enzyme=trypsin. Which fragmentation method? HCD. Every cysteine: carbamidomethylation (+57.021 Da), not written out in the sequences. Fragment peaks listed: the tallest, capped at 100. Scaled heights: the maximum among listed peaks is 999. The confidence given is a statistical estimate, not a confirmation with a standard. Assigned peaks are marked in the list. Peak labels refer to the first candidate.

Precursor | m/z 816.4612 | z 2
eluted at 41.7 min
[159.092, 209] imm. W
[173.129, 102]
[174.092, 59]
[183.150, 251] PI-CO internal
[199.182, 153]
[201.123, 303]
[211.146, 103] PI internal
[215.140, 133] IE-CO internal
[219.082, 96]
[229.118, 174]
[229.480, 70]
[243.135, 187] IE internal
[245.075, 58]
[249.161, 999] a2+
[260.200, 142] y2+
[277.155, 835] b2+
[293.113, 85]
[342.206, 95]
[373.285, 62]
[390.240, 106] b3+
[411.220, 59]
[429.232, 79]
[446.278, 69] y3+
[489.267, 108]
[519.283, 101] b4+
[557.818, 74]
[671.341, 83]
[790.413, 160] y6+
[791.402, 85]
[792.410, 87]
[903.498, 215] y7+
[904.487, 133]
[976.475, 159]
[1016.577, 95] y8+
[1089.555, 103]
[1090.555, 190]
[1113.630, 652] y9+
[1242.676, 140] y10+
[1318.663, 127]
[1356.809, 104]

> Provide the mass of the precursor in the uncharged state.
It is 1630.908 Da, since (m/z − 1.00728) × 2 gives that value.

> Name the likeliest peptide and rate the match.
YIIEPIIENTWLK
Match probability: 99%

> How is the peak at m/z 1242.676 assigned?
At m/z 1242.676 the ion is y10+, which denotes the last 10 residues (EPIIENTWLK), charge 1+.

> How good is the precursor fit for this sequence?
The deviation from the calculated m/z of 816.4558 is +6.6 ppm.

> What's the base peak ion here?
mz=249.161; ion=a2+; description=the first 2 residues (YI), charge 1+, minus CO